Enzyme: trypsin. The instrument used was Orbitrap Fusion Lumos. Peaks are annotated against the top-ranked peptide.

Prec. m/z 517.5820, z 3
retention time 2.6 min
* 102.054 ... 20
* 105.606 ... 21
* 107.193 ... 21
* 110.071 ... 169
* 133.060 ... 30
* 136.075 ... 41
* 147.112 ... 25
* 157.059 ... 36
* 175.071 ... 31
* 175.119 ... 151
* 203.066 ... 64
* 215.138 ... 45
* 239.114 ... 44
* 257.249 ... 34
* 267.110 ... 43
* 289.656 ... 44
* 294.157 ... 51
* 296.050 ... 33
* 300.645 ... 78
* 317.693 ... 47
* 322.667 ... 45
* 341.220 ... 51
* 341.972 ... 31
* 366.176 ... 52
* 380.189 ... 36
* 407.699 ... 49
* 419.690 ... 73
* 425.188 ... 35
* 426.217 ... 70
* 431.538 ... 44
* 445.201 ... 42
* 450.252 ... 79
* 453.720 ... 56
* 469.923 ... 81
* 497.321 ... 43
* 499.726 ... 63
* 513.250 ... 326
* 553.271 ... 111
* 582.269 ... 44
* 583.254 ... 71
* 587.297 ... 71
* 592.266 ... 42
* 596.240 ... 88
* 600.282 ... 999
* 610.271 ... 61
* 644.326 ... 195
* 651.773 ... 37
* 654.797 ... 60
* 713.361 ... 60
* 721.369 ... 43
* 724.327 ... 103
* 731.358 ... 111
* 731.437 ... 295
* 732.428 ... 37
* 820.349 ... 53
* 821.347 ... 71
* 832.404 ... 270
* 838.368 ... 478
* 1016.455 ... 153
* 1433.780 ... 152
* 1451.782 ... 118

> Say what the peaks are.
175.12 = y1 +R | 426.22 = y3 +NH | 513.25 = y4 +S | 600.28 = y5 +S | 300.65 = y5(2+) | 713.36 = y6 +L | 654.80 = y11(2+) | 380.19 = b3 +IEH | 724.33 = b6 +TEN | 838.37 = b7 +N | 419.69 = b7(2+) | 582.27 = y5-H2O | 583.25 = y5-NH3 | 592.27 = b5-H2O | 820.35 = b7-H2O | 821.35 = b7-NH3 | 215.14 = a2 | 157.06 = int(SS-H2O) | 175.07 = int(SS) | 239.11 = int(HT) | 267.11 = int(EH) | 102.05 = imm. E | 110.07 = imm. H

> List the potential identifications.
IEHTENNLSSNHR
Match confidence: 99%

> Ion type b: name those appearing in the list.
b3, b6 and b7.

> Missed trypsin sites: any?
Missed cleavages: none.

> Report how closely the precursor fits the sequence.
A theoretical m/z of 517.5817 puts the error at +0.5 ppm.